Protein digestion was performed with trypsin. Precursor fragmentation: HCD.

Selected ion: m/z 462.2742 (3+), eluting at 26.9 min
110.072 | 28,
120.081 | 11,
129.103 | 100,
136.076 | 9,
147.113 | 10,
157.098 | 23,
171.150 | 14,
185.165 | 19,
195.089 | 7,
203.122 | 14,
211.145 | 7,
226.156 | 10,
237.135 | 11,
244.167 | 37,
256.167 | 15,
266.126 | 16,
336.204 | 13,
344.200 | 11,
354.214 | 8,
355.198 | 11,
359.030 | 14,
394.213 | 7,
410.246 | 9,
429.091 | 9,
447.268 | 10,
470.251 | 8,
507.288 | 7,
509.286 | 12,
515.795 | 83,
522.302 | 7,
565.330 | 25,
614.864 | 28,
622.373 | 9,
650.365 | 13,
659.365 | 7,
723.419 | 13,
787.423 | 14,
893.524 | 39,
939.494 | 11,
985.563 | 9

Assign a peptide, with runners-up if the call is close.
1. GVVVHGLTLHQPK, 0.99

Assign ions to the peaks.
- 147.113: y1
- 244.167: y2
- 509.286: y4
- 622.373: y5
- 723.419: y6
- 893.524: y8
- 447.268: y8^2+
- 515.795: y9^2+
- 565.330: y10^2+
- 614.864: y11^2+
- 157.098: b2
- 256.167: b3
- 226.156: y2-H2O
- 354.214: y3-H2O
- 355.198: y3-NH3
- 410.246: y7-NH3^2+
- 129.103: a2
- 195.089: internal HG
- 237.135: internal VH
- 266.126: internal HQ
- 336.204: internal VVH
- 110.072: imm(H)